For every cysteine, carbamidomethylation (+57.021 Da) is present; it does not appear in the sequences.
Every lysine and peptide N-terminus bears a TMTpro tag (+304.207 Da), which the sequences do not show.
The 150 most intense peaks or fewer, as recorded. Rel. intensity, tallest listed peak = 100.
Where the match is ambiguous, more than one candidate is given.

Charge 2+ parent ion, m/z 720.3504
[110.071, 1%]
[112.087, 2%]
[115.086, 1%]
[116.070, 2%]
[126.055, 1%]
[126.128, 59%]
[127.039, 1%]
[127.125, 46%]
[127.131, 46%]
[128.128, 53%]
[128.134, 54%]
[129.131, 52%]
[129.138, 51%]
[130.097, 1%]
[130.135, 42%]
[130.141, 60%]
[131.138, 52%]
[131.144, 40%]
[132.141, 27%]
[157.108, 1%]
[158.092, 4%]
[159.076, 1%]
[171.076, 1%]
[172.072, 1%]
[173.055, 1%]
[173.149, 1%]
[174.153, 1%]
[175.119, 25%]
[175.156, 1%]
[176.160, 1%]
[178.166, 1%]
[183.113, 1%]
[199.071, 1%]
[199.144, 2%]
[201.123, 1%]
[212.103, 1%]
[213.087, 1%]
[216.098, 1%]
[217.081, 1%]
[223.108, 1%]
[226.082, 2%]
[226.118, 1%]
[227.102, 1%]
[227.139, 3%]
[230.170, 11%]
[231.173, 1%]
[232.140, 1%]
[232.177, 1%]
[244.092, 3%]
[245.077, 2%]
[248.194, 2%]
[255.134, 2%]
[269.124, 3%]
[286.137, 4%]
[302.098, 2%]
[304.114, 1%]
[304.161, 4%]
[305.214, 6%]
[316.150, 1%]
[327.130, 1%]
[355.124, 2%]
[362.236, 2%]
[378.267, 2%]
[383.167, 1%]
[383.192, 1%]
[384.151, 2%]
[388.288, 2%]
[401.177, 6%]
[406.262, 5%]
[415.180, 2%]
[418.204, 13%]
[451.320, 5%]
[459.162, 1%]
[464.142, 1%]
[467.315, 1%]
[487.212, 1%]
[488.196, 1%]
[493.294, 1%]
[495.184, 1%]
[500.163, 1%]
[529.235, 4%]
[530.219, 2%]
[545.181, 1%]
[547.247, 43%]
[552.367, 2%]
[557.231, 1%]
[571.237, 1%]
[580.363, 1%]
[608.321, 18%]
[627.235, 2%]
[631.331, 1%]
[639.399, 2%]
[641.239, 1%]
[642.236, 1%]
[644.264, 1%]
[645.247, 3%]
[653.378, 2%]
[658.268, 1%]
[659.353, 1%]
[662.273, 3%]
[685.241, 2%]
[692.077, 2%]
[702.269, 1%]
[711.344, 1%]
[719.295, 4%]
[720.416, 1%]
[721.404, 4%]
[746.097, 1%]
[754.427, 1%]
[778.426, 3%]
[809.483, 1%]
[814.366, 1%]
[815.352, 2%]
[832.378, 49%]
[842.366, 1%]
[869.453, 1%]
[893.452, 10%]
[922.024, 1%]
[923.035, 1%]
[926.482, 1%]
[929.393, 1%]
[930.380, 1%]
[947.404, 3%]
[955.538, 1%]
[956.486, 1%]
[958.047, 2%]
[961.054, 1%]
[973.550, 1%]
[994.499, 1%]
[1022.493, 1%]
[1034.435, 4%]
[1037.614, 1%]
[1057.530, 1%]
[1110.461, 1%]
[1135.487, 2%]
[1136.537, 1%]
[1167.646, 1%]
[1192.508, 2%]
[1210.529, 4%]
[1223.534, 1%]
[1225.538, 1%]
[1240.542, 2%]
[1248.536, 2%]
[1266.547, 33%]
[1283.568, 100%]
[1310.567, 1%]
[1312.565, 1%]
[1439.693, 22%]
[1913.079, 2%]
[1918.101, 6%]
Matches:
* TSDLGDENER (0.99)
Elemental formula: C51[13C]7H95N15[15N]2O25
Theoretical neutral mass: 1438.6861 Da
Intensity explained: 75%
Protein match: Serine hydrolase RBBP9 (Rbbp9, O88851)
Taxon: Mus musculus
Precursor neutral mass: 1438.686 Da
Fragment annotation: 112.087: immonium R-NH3, 126.128: tag reporter, 127.125: tag reporter, 127.131: tag reporter, 128.128: tag reporter, 128.134: tag reporter, 129.131: tag reporter, 129.138: tag reporter, 130.135: tag reporter, 130.141: tag reporter, 131.138: tag reporter, 131.144: tag reporter, 132.141: tag reporter, 157.108: y1-H2O, 158.092: y1-NH3, 173.055: int. GD, 175.119: y1, 216.098: int. EN-CO, 217.081: int. DE-CO, 226.082: int. EN-H2O, 244.092: int. EN, 245.077: int. DE, 302.098: int. GDE, 304.161: y2, 305.214: intact tag, 316.150: int. SDL, 378.267: a1, 401.177: y3-NH3, 406.262: b1, 415.180: int. LGDE, 418.204: y3, 493.294: b2, 529.235: y4-H2O, 530.219: y4-NH3, 547.247: y4, 608.321: b3, 644.264: y5-H2O, 645.247: y5-NH3, 662.273: y5, 702.269: y6-NH3, 711.344: p-H2O(2+), 778.426: b5, 814.366: y7-H2O, 815.352: y7-NH3, 832.378: y7, 893.452: b6, 929.393: y8-H2O, 930.380: y8-NH3, 947.404: y8, 994.499: a7, 1022.493: b7, 1034.435: y9, 1136.537: b8, 1439.693: p

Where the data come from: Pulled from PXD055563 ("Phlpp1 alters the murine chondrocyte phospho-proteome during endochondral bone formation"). The sample derives from Mus musculus. Experimental condition: material: chondrocytes; extract: total protein (unenriched); fraction: 04. The sample was digested using trypsin. The mass spectrometer was Orbitrap Fusion Lumos.